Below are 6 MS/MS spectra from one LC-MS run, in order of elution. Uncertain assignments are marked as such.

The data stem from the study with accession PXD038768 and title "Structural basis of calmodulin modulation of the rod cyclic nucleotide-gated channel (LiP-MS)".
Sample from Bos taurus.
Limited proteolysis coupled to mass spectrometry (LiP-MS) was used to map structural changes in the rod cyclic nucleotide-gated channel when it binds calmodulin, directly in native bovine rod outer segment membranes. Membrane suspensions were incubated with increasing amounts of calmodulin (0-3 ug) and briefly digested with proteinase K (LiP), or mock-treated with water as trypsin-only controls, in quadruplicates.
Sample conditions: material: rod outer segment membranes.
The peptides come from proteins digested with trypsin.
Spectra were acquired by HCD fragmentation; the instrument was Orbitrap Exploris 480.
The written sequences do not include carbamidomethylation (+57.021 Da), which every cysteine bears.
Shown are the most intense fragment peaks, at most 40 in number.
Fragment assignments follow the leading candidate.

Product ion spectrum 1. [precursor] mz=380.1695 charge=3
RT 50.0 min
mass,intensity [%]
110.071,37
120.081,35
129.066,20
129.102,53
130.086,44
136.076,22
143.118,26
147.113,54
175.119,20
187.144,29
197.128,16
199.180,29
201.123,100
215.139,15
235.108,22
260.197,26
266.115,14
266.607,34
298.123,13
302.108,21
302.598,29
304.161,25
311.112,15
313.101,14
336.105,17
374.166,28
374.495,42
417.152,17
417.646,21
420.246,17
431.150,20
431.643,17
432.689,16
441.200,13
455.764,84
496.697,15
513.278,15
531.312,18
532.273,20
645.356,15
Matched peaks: 147.11 y1+ +K; 260.20 y2+ +L; 441.20 y7++; 129.10 y1-H2O+; 130.09 y1-NH3+; 432.69 y7-NH3++; 374.17 parent-H2O+++; 374.50 parent-NH3+++
Ranking:
* EQPLDEELK and a calcium ion in place of two protons (+37.947 Da), position not fixed by the fragments [0.40]
Neutral mass: 1137.487 Da

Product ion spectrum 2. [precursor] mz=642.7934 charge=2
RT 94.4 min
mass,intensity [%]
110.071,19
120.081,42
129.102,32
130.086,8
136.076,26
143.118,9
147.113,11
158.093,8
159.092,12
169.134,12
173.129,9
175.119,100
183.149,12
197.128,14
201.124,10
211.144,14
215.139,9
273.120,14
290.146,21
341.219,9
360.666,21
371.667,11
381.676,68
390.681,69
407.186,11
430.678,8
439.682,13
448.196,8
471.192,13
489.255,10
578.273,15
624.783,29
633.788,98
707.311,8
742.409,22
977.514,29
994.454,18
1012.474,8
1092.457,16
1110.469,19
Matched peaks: 175.12 y1+ +R; 290.15 y2+ +D; 742.41 y6+; 448.20 y7++ +D[+37.9469]; 578.27 y9++ +LF; 1110.47 b9+; 158.09 y1-NH3+; 273.12 y2-NH3+; 439.68 y7-NH3++; 1092.46 b9-H2O+; 215.14 a2+; 633.79 parent-H2O++; 183.15 internal PI-CO; 211.14 internal PI; 120.08 imm. F
Ranking:
* ELFDPIIEDR and a calcium ion in place of two protons (+37.947 Da), position not fixed by the fragments [0.90]
Neutral mass: 1283.572 Da

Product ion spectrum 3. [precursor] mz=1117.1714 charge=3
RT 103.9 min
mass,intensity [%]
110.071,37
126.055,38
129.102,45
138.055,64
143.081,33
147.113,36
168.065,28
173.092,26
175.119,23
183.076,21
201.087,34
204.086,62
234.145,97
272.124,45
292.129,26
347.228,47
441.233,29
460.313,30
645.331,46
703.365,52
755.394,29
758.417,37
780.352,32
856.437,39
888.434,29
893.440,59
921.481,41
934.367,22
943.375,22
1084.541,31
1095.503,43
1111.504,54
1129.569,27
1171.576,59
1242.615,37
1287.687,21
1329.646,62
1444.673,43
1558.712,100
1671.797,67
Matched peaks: 147.11 y1+ +K; 234.15 y2+ +S; 347.23 y3+ +I; 460.31 y4+ +L; 201.09 b2+ +EA; 943.38 b16++; 129.10 y1-H2O+; 1287.69 y15-CH4SO+; 183.08 b2-H2O+; 934.37 b16-H2O++; 173.09 a2+; 1111.50 parent-NH3+++; 110.07 imm. H
Ranking:
* EAESCDCLQGFQLTHSLGGGTGSGM[+15.9949]GTLLISK with a sodium ion in place of a proton (+21.982 Da) (unlocalised) [0.40]
Neutral mass: 3348.492 Da

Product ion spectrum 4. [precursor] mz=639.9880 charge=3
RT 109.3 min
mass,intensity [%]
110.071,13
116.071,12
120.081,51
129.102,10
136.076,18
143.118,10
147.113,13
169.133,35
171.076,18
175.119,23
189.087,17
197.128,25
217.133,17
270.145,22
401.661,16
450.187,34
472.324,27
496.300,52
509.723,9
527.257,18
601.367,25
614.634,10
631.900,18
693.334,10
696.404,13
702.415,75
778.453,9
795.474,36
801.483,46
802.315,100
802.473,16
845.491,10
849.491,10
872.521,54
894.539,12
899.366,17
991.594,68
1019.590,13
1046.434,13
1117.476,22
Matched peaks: 175.12 y1+ +R; 472.32 y4+ +ALI; 601.37 y5+ +E; 702.42 y6+ +T; 801.48 y7+ +V; 872.52 y8+ +A; 1019.59 y9+ +F; 527.26 b5+; 802.32 b7+ +CD; 401.66 b7++; 899.37 b8+ +P; 450.19 b8++; 1046.43 b9+ +F; 1117.48 b10+ +A; 120.08 imm. F
Ranking:
* RPSAN[+0.9840]CDPFAVTEALIR [0.95]
Chemical formula: C82H132N24O27S | Cleavages seen: 9 of 16 | Neutral mass: 1916.942 Da | Order not shown by the fragments: R1-N5, C6-D7, A14-I16

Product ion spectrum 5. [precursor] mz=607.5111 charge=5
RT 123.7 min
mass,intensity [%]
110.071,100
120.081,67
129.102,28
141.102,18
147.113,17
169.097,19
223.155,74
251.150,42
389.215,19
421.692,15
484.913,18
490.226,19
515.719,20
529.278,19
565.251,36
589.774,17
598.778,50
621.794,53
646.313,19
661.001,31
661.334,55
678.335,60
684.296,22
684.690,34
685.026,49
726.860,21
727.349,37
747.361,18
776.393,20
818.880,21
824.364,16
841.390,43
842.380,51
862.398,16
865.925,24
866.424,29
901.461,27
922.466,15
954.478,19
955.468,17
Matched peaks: 147.11 y1+ +K; 389.22 y4+ +AGN; 727.35 y8+; 841.39 y9+ +N; 954.48 y10+ +I; 251.15 b2+ +HI; 515.72 b10++; 565.25 b11++ +V; 621.79 b12++ +I; 678.34 b13++ +L; 726.86 b14++ +P; 776.39 b15++ +V; 129.10 y1-H2O+; 824.36 y9-NH3+; 223.16 a2+; 141.10 internal PA-CO; 169.10 internal PA; 529.28 internal PAFNV; 110.07 imm. H; 120.08 imm. F
Ranking:
* HIADLAGNAEVILPVPAFNVINGGSHAGNK and a calcium ion in place of two protons (+37.947 Da), position not fixed by the fragments [0.40]
Neutral mass: 3032.519 Da

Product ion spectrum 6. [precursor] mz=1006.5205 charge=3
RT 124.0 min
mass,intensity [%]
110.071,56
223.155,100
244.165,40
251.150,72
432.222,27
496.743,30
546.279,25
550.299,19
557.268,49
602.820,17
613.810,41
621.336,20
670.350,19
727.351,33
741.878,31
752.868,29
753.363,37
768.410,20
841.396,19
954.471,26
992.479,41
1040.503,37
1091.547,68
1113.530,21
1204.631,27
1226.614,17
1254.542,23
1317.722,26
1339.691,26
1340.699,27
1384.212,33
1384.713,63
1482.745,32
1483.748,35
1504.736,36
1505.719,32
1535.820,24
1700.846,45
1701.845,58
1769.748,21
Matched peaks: nothing assigned
Ranking: no confident match
Neutral mass: 3016.540 Da